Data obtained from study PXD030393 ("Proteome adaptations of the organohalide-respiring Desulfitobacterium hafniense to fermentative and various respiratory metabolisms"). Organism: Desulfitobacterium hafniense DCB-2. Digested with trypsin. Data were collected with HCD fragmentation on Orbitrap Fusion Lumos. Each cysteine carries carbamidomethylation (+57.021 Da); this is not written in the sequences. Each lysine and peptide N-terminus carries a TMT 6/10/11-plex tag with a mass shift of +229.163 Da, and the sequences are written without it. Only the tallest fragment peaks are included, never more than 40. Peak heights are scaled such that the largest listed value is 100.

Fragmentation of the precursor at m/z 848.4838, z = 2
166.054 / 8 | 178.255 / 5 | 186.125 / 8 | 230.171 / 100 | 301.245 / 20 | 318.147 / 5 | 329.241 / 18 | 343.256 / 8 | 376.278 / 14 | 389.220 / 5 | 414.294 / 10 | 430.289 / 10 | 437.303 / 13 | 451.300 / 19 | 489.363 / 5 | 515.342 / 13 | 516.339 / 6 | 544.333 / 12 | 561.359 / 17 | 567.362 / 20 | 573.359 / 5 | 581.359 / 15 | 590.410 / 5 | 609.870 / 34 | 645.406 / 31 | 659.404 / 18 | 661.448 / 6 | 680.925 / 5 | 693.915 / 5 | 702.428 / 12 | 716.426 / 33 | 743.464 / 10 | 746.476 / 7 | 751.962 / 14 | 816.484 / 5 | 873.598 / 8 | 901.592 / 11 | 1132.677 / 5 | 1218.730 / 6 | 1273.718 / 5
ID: VTNKPYGVNVM[Oxidation]
Est. probability: 0.99
Calculated monoisotopic mass: 1694.9431 Da
Precursor mass error: +5.8 ppm
Explained intensity: 56%
Cleavages seen: 9 of 10
Taxon: Desulfitobacterium hafniense
Precursor neutral mass: 1694.953 Da
Peptide ends: one end was not made by the enzyme
Residues whose order the peaks leave open: P5-Y6
Marked peaks:
- 166.054: y(1)
- 230.171: intact tag
- 301.245: a(1)
- 318.147: int. PYG
- 329.241: b(1)
- 430.289: b(2)
- 516.339: a(3)
- 544.333: b(3)
- 573.359: int. TNK
- 581.359: b(6)++
- 609.870: b(7)++
- 659.404: b(8)++
- 716.426: b(9)++
- 816.484: parent-CH4SO++
- 873.598: a(4)
- 901.592: b(4)
- 1218.730: b(7)